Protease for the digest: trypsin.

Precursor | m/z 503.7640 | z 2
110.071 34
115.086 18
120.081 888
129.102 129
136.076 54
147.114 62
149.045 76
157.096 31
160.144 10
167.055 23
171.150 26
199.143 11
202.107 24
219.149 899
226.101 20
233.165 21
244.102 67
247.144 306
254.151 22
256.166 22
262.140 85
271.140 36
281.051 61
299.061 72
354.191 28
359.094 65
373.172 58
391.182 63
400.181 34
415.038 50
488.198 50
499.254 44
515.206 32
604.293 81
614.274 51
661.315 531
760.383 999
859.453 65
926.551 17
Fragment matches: 147.114 [y1 +K], 262.140 [y2 +D], 391.182 [y3 +E], 604.293 [y5 +VN], 661.315 [y6 +G], 760.383 [y7 +V], 859.453 [y8 +V], 247.144 [b2 +FV], 129.102 [y1-H2O], 373.172 [y3-H2O], 488.198 [y4-NH3], 219.149 [a2], 157.096 [int(VG)], 171.150 [int(VV-CO)], 199.143 [int(VV)], 256.166 [int(VVG)], 271.140 [int(GVN)], 400.181 [int(GVNE)], 120.081 [F immonium]
Shortlist: {"FVVGVNEDK": "99%"}
Formula: C45H71N11O15 | Error: +0.3 ppm | Matched intensity: 85% | Bonds covered: 7 of 8 | Measured neutral mass: 1005.513 Da | Order not fixed by the main ion series: V5-N6